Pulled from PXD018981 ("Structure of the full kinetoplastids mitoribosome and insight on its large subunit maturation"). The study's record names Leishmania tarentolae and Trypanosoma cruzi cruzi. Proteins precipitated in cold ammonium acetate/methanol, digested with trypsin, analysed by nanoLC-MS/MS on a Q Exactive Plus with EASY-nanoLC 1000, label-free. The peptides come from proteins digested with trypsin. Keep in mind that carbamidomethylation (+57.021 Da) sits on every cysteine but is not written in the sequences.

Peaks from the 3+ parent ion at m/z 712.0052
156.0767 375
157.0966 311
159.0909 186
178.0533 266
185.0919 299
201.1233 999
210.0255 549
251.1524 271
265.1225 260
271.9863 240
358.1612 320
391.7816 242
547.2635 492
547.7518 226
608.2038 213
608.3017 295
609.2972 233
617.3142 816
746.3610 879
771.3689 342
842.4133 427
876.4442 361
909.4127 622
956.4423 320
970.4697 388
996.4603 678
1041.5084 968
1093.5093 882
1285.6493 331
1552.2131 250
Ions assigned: 156.0767 [y1], 617.3142 [y5], 746.3610 [y6], 909.4127 [y7], 996.4603 [y8], 1093.5093 [y9], 547.2635 [y9(2+)], 358.1612 [b3], 608.3017 [b5], 771.3689 [b6], 842.4133 [b7], 970.4697 [b8], 1041.5084 [b9], 201.1233 [a2], 157.0966 [internal PS-28], 185.0919 [internal PS], 251.1524 [internal LH]
Candidate: DLELHYAQAPSYEAFRSH
ID confidence: almost certain
Modifications: none | Molecular formula: C96H136N26O30 | Matched intensity: 72% | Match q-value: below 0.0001 | Neutral mass: 2132.994 Da | Order not fixed by the main ion series: D1-E3, L4-H5, A14-S17